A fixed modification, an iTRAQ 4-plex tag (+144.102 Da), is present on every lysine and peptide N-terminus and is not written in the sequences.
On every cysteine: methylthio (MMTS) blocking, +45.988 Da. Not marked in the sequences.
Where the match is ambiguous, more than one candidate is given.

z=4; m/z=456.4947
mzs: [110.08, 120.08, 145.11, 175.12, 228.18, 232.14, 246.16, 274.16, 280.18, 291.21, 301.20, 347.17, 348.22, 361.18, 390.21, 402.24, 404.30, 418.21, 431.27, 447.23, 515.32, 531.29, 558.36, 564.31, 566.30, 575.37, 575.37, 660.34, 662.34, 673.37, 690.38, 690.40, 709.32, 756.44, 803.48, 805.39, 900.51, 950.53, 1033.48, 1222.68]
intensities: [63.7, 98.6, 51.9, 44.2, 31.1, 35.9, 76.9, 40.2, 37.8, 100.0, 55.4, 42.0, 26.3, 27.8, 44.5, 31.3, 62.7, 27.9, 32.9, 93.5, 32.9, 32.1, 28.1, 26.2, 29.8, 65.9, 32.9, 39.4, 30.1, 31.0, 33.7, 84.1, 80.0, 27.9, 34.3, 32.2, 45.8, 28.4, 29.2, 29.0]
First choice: SSAGFDLTPIDAGKR
Match confidence: high, 99%
Next best: nothing close
Modifications: only the fixed ones
Formula: C74[13C]6H131N21[15N]2O25
Monoisotopic mass: 1821.9828 Da
Error: -18.2 ppm
Share of listed intensity explained: 36%
Bond coverage: 8 of 14
From protein: Peptide methionine sulfoxide reductase MsrB (msrB, A0A2W1K3V7)
Measured neutral mass: 1821.950 Da
Order not shown by the fragments: S2-A3, F5-D6, L7-P9, A12-K14
Peak annotations:
| m/z | ion |
|---|---|
| 120.08 | immonium F |
| 447.23 | b4+ |
| 690.40 | y5+ |
| 709.32 | b6+ |
| 390.21 | b3+ |
| 175.12 | y1+ |
| 232.14 | b1+ |
| 803.48 | y6+ |
| 575.37 | y4+ |
| 531.29 | y14+++ |
| 402.24 | y6++ |
| 673.37 | y5-NH3+ |

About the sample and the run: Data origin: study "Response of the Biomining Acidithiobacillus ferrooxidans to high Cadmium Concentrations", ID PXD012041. The biological source of the sample is Acidithiobacillus ferrooxidans ATCC 53993. The study asks how the biomining acidophile Acidithiobacillus ferrooxidans ATCC 53993 copes with high cadmium concentrations. Cells grown without cadmium, cells adapted to 100 mM CdSO4 and cells given a 60 min shock in 75 mM CdSO4 were compared by iTRAQ 4-plex quantitative proteomics. The three labelled samples were pooled into one mix, which was injected three times as technical replicates. Cells washed, sonicated; proteins precipitated, reduced (TCEP), alkylated (MMTS), trypsin-digested, iTRAQ 4-plex labelled (114 control, 115 adapted 100 mM CdSO4, 116 75 mM CdSO4 shock), pooled; nanoLC C18 250 min gradient, TripleTOF 5600 IDA. Recorded for this sample: strain: ATCC 53993; material: cells; itraq mix: control (114), adapted to 100 mM CdSO4 (115), 60 min shock in 75 mM CdSO4 (116). The sample was digested using trypsin. Source instrument: TripleTOF 5600.